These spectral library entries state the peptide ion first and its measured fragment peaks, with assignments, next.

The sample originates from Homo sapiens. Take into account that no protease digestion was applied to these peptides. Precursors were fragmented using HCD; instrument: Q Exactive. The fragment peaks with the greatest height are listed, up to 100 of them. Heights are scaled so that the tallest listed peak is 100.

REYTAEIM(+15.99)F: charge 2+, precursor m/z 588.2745
83.3726(3)
84.0450(4) immonium E-H2O
84.0813(5)
86.0970(70) immonium L/I
87.0446(4)
89.0603(2)
93.0549(3)
95.9377(3)
101.0604(3)
101.0712(3)
102.0554(7) immonium E
104.0710(4)
110.0715(2)
113.0599(10)
119.0704(4)
120.0810(30) immonium F
122.0815(3)
123.1168(2)
129.0547(4)
129.0911(9)
129.1023(9)
131.0704(49)
132.1019(6)
133.0859(2)
136.0757(4) immonium Y
141.0655(3)
147.1016(76)
149.0809(43)
159.0763(4)
166.0535(6)
166.0863(21) y1
175.0858(2)
180.1019(6)
185.1172(12)
187.0719(5)
187.0989(3)
197.1280(4)
201.0872(3)
202.1073(7)
203.1278(29)
205.1068(6)
215.1393(3)
216.1228(9)
221.0928(4)
221.1382(13)
223.1176(6)
243.1335(5)
244.1001(2)
249.1233(22) y2-CH4SO
253.1180(3)
259.1540(2)
261.1260(8)
267.1160(7)
277.1173(2)
277.1643(4)
295.1109(5) y2-H2O
295.1739(2)
296.0923(3)
302.1474(2) b5-H2O^2
313.1213(32) y2
357.2487(2)
362.2095(2) y3-CH4SO
372.1553(2)
373.1970(7)
375.6745(5) b6^2
409.2154(3)
426.2060(5) y3
428.7470(4)
432.2185(3) b7^2
449.2133(2) b3
473.7335(2)
486.2854(2)
495.2642(2)
513.3534(2)
514.1963(4)
533.2729(3)
542.8284(18)
547.2698(2)
547.7639(2)
550.2595(4) b4
556.2744(29) p-CH4SO^2
580.2986(3)
593.3033(3) a5
621.2991(16) b5
660.4187(5)
722.3480(7) a6
750.3409(100) b6
817.4191(4)
818.4095(3)
819.3304(2)
835.4301(14) a7
845.4142(7) b7-H2O
856.4789(2)
863.4254(66) b7
917.4916(2)
918.4659(3)
946.4618(5) b8-CH4SO
964.4777(3)
989.5204(4)
1010.4630(14) b8
Match confidence: very strong